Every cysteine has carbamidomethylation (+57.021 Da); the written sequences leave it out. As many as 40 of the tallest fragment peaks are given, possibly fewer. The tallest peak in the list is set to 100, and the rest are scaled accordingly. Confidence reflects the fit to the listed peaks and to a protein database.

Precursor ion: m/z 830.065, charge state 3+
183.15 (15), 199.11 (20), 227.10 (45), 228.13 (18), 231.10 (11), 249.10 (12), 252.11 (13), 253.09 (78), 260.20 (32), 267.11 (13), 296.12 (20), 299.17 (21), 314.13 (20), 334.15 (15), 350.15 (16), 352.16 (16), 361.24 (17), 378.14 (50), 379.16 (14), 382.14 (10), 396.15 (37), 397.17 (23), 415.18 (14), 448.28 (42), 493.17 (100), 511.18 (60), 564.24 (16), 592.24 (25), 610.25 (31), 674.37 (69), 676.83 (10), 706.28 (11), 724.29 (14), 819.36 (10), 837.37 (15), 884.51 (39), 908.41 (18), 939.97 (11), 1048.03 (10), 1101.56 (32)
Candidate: EEHDVGGIAIDNHGCPLPESTIK 98%
Modified residues: only the fixed ones
Elemental formula: C105H166N30O38S
Calculated monoisotopic mass: 2487.1700 Da
Explained intensity: 89%
Cleavages seen: 13 of 22
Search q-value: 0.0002
Organism: Vibrio anguillarum
Residues the ladder does not order: E1-H3, I10-D11, N12-H13, G14-C15, P16-L17, P18-E19, I22-K23
Ion assignments:
- 493.17: b4-H2O
- 253.09: int HD
- 674.37: y6
- 511.18: b4
- 378.14: b3-H2O
- 227.10: int PE
- 448.28: y4
- 884.51: y8
- 396.15: b3
- 1101.56: y10
- 260.20: y2
- 610.25: b5
- 592.24: b5-H2O
- 299.17: int GGIA
- 314.13: int PES
- 199.11: int PE-CO
- 296.12: int PES-H2O
- 908.41: b9
- 228.13: int GGI
- 361.24: y3
- 352.16: int HDV
- 837.37: b8
- 724.29: b7
- 415.18: int PEST
- 267.11: int EH
- 252.11: int NH
- 249.10: int EH-H2O
- 706.28: b7-H2O
- 231.10: a2
- 939.97: y18^2
- 382.14: int EHD
- 676.83: y12^2
- 819.36: b8-H2O

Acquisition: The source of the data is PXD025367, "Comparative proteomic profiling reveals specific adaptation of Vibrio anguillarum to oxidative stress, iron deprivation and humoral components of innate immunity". Organism(s): Vibrio anguillarum. The digesting enzyme was trypsin. How were the spectra acquired? On Q Exactive, using HCD.